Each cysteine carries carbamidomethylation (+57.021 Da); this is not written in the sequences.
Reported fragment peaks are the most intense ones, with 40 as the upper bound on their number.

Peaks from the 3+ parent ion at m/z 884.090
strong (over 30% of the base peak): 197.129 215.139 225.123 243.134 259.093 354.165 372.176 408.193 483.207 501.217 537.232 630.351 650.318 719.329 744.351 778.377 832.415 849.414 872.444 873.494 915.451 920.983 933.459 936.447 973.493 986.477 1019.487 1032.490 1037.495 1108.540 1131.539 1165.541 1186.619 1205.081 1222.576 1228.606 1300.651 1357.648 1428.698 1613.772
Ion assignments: 215.139 a2; 936.447 y8; 849.414 y7; 1037.495 y9; 537.232 y4; 259.093 int EE; 650.318 y5; 243.134 b2; 1019.487 y9-H2O; 778.377 y6; 408.193 y3; 1222.576 y12; 1228.606 b10; 872.444 y8-CH4SO; 483.207 b4-H2O; 1357.648 b11; 986.477 b8; 354.165 b3-H2O; 225.123 b2-H2O; 372.176 b3; 501.217 b4; 1428.698 b12; 1613.772 b15; 973.493 y9-CH4SO; 1131.539 y21-NH3^2+; 1165.541 y11; 1108.540 y10
Possible sequences:
#1 ELEEISERLEEAGGATSAQIEM[+15.9949]NK (prob. 0.99)
Elemental formula: C108H180N30O45S; Calculated mass: 2649.2440 Da; Intensity explained: 69%; Backbone bonds with an ion: 16 of 23; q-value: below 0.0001; Observed mass: 2649.248 Da

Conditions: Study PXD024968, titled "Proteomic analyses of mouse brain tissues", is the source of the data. The material is from Mus musculus. The study examines brain proteome changes in a creatine transporter (Slc6a8) knockout mouse model of creatine transporter deficiency and the effect of intranasal dodecyl creatine ester treatment. Label-free proteomics was done on cortex, hippocampus, cerebellum, brain stem and muscle from wild-type, vehicle-treated knockout and treated knockout mice (8 per group). This run set holds vehicle-treated knockout and wild-type mice. Enzyme used for proteolysis: trypsin. Peptides were fragmented with HCD and the spectra were recorded on Q Exactive HF.